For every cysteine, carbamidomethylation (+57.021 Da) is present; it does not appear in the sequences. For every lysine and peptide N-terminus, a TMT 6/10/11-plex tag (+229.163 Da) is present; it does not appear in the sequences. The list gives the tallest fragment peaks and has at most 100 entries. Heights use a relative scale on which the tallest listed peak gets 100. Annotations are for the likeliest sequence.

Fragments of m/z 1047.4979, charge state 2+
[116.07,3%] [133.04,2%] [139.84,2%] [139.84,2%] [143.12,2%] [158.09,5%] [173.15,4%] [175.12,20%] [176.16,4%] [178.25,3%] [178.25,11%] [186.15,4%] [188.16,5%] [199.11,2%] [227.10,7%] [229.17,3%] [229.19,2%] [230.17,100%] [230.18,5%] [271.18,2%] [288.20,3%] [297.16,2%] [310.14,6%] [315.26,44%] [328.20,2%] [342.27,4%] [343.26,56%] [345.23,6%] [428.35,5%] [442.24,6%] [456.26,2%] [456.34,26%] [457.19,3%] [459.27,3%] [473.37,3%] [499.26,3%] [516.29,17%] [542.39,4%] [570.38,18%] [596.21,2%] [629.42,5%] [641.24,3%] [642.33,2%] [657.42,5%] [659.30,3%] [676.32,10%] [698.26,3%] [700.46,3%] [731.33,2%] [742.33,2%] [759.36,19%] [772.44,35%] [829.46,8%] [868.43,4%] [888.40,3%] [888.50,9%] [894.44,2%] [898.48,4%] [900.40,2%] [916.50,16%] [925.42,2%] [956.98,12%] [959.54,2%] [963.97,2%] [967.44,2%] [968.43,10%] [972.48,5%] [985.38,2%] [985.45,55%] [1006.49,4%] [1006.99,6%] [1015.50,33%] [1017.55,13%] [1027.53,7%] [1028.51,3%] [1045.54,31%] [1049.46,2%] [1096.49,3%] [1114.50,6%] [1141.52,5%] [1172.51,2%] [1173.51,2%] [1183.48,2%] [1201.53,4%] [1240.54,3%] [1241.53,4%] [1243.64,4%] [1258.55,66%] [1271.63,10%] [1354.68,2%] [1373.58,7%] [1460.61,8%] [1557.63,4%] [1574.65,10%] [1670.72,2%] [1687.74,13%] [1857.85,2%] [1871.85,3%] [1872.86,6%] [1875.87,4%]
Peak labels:
  133.04 Imm-C(cam)
  158.09 y1-17
  175.12 y1
  230.17 tag ion
  271.18 y2-17
  288.20 y2
  315.26 a1
  328.20 y3-17
  343.26 b1
  345.23 y3
  428.35 a2
  442.24 y4-17
  456.34 b2
  459.27 y4
  499.26 y5-17
  516.29 y5
  542.39 a3
  570.38 b3
  629.42 a4
  657.42 b4
  659.30 y6-17
  676.32 y6
  759.36 y7-64
  772.44 b5
  829.46 b6
  888.40 y8-64
  888.50 a7
  898.48 b7-18
  916.50 b7
  985.45 y9-64
  1015.50 p-64^2+
  1017.55 a8
  1027.53 b8-18
  1028.51 b8-17
  1045.54 b8
  1049.46 y9
  1114.50 y10-64
  1201.53 y11-64
  1243.64 a10
  1258.55 y12-64
  1271.63 b10
  1354.68 b11-64
  1373.58 y13-64
  1460.61 y14-64
  1574.65 y15-64
  1687.74 y16-64
Likeliest peptide: ILNSDGSEPEM[Oxidation]CGNGIR
P(correct): 99%
PTMs: oxidation on M11
Formula: C81[13C]4H141N24[15N]O32S2
Monoisotopic mass: 2092.9720 Da
Precursor error: +4.4 ppm
Share of listed intensity explained: 79%
Backbone bonds with an ion: 15 of 16
Protein: Diaminopimelate epimerase (dapF, B8FSD4)
Position in protein: 63-79
Species: Desulfitobacterium hafniense

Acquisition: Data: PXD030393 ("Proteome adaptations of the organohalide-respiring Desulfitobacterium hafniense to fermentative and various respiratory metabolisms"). The specimen is from Desulfitobacterium hafniense DCB-2. The sample: strain: DCB-2; material: cells; extract: OFF-Gel peptide fraction; fraction: 01. Enzyme: trypsin. Instrument: Orbitrap Fusion Lumos, HCD.